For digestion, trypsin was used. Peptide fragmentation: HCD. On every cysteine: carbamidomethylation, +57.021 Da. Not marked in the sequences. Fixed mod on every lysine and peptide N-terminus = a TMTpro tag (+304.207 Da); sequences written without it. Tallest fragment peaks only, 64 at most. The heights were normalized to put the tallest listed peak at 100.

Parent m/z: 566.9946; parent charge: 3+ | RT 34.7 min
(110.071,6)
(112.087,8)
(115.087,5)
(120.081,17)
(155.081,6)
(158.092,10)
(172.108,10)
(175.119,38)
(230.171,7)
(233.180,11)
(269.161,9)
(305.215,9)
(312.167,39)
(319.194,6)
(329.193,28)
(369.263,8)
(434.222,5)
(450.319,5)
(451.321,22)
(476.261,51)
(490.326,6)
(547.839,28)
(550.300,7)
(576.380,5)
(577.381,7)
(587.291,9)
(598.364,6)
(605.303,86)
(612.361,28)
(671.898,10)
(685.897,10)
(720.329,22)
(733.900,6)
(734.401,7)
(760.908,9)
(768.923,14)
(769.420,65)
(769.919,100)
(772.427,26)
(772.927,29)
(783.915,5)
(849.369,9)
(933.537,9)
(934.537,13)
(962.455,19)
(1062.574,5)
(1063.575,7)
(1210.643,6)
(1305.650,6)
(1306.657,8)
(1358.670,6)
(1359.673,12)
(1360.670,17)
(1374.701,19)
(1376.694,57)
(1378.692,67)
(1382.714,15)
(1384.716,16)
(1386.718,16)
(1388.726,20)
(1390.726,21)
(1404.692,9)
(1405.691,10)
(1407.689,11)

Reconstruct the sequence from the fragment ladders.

The precursor sits at m/z 566.9946 with charge 3+, so the neutral mass is 1697.962 Da.

y ladder, read from the C-terminal end, beginning with water plus a proton (19.018):
y1 175.119: +156.101 = R
y3 329.193: +154.074 = a gap that may be G + P (this step gives no order)
y4 476.261: +147.068 = F
y5 605.303: +129.042 = E
y6 720.329: +115.026 = D
y7 849.369: +129.040 = E
y8 962.455: +113.086 = L/I
Last y -> MH+ (whole peptide): 736.51 = K(+304.21) with the terminal +304.21

Together the steps give KLEDEF(154.074 Da)R, with each open stretch written as its mass. Each L may be isoleucine.

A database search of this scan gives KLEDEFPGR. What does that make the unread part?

The gap of 154.074 is PG, calculated 154.074.
The peptide's calculated mass is 1697.960 Da.

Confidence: 99%
Fragment annotation: 175.119 [y1], 329.193 [y3], 476.261 [y4], 605.303 [y5], 720.329 [y6], 849.369 [y7], 962.455 [y8], 369.263 [b1++], 490.326 [b3++], 547.839 [b4++], 612.361 [b5++], 685.897 [b6++], 158.092 [y1-NH3], 312.167 [y3-NH3], 587.291 [y5-H2O], 112.087 [R-NH3 immonium], 120.081 [F immonium], 305.215 [tag ion]